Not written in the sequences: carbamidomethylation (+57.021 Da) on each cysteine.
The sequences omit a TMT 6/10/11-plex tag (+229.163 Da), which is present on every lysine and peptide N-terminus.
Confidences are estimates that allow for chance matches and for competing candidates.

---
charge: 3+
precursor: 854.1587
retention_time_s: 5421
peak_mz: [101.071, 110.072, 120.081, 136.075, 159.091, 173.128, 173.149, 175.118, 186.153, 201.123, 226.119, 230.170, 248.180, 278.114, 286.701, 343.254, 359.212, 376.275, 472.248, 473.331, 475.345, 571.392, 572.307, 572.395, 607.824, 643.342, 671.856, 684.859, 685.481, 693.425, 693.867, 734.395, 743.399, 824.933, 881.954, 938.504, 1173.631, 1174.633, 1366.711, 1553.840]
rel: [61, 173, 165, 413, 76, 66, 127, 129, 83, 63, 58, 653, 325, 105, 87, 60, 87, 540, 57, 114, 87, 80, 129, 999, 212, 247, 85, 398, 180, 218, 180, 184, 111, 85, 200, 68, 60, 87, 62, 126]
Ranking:
1. MRPEAELSAATVYNLLPVK	almost certain, 99%
Modified residues: only the fixed ones
Theoretical neutral mass: 2559.4500 Da
Explained intensity: 68%
Bonds covered: 11 of 18
Protein match: Alpha-2-macroglobulin (A2M, Q7SIH1)
Position in protein: 607-625
Termini: one end was not made by the enzyme
Residues the ladder does not order: M1-E6, L7-S8, V12-Y13
Assigned peaks: [(136.075, "immonium Y"), (173.128, "int. LS-CO"), (201.123, "int. LS"), (230.170, "tag ion"), (278.114, "int. YN"), (286.701, "y3++"), (376.275, "y1"), (472.248, "b6++"), (475.345, "y2"), (572.307, "b8++"), (572.395, "y3"), (607.824, "b9++"), (643.342, "b10++"), (684.859, "b11-H2O++"), (685.481, "y4"), (693.867, "b11++"), (734.395, "b12-H2O++"), (824.933, "b13++"), (881.954, "b14++"), (938.504, "b15++")]

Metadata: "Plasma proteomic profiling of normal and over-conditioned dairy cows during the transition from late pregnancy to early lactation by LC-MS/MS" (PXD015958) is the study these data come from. Sample from Bos taurus. Sample details: strain: Holstein; material: blood plasma. Cleavage enzyme: trypsin. Note that the instrument was Q Exactive Plus.